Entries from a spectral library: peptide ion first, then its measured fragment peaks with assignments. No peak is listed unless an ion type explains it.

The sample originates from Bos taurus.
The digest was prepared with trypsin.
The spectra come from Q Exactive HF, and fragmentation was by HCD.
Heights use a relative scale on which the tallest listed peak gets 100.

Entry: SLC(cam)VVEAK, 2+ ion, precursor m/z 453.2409
129.102 [24] = y1-H2O+
130.085 [8] = y1-NH3+
133.042 [8] = imm(C(cam))
147.113 [24] = y1+
173.128 [100] = a2+
183.112 [6] = b2-H2O+
201.123 [23] = b2+
218.150 [19] = y2+
329.179 [9] = y3-H2O+
347.191 [7] = y3+
359.173 [9] = int C(cam)VV
446.262 [17] = y4+
488.216 [7] = int C(cam)VVE
545.330 [16] = y5+
705.355 [35] = y6+
Match confidence: 99%

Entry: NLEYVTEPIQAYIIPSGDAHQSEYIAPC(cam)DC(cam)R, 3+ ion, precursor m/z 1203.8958
136.075 [11] = imm(Y)
175.119 [22] = y1+
200.139 [55] = a2+
211.108 [14] = b2-NH3+
228.134 [100] = b2+
293.113 [15] = int EY
335.149 [43] = y2+
339.204 [34] = int PIQ
357.177 [80] = b3+
410.240 [29] = int PIQA
520.239 [41] = b4+
573.301 [35] = int PIQAY
619.303 [15] = b5+
686.389 [35] = int PIQAYI
702.344 [11] = b6-H2O+
707.257 [61] = y5+
778.291 [35] = y6+
831.394 [10] = b7-H2O+
832.380 [11] = b7-NH3+
891.381 [13] = y7+
981.904 [39] = y17++
982.407 [54] = y17++ iso1
1038.447 [11] = y18++
1038.944 [19] = y18++ iso1
1054.439 [16] = y8+
1270.509 [18] = y10+
1398.574 [13] = y11+
1606.670 [15] = y13+
1962.818 [57] = y17+
1963.815 [86] = y17+ iso1
2075.914 [13] = y18+
Match confidence: 99%

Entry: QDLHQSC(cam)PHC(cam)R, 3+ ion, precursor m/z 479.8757
110.071 [68] = imm(H)
112.087 [7] = imm(R-NH3)
133.043 [12] = imm(C(cam))
175.119 [30] = y1+
223.157 [7] = int LH-CO
226.085 [13] = b2-H2O+
235.121 [10] = int PH
236.610 [6] = y3++
244.095 [10] = b2+
251.151 [15] = int LH
266.125 [10] = int HQ
285.134 [28] = y4++
302.646 [9] = b5-H2O++
335.149 [28] = y2+
361.153 [27] = y8+++
365.145 [11] = y5++
408.662 [9] = y6++
455.181 [9] = y3-NH3+
463.692 [22] = y7-H2O++
464.181 [27] = y7-NH3++
472.208 [36] = y3+
472.691 [6] = y7++
473.873 [27] = precursor-H2O+++
474.198 [35] = precursor-NH3+++
476.226 [13] = b4-H2O+
477.215 [10] = b4-NH3+
494.231 [11] = b4+
541.227 [14] = y8++
552.232 [8] = b9++
569.259 [100] = y4+
605.267 [17] = b5-NH3+
692.302 [8] = b6-NH3+
729.294 [13] = y5+
816.319 [26] = y6+
944.387 [21] = y7+
Match confidence: 99%